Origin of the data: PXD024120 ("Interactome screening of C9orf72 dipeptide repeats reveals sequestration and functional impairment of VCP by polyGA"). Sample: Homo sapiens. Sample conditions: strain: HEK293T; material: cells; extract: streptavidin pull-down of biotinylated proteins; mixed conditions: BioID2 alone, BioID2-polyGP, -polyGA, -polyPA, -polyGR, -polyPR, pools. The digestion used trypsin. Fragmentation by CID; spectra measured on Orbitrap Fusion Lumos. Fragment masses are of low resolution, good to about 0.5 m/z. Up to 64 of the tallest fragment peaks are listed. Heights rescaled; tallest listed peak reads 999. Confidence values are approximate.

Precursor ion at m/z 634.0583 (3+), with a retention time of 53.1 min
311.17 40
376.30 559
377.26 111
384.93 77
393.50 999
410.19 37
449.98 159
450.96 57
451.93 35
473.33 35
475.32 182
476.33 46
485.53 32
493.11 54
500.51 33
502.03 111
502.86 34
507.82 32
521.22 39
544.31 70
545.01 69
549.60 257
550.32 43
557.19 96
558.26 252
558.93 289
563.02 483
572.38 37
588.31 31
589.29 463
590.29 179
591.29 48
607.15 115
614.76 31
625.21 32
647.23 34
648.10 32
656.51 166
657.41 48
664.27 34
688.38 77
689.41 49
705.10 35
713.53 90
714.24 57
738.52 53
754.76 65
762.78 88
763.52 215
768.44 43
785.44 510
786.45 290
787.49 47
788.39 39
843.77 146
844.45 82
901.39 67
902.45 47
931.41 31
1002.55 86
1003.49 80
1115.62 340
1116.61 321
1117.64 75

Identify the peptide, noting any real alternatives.
LTPLGQHLAALPVNVK[TMT6plex] (confident, 99%)

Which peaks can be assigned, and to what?
376.30 y1; 377.26 y1 isotope; 393.50 y5++; 449.98 y6++; 475.32 y2; 476.33 y2 isotope; 502.03 b10++; 558.26 b11++; 563.02 y14+++; 572.38 y3-NH3; 589.29 y3; 590.29 y3 isotope; 607.15 b12++; 656.51 b13++; 688.38 y4; 713.53 b14++; 738.52 y12++; 762.78 b15++; 768.44 y5-NH3; 785.44 y5; 786.45 y5 isotope; 843.77 y14++; 931.41 b9; 1002.55 b10; 1115.62 b11

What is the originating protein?
ATP-dependent RNA helicase DHX29 (DHX29, Q7Z478), residues 1066 to 1081.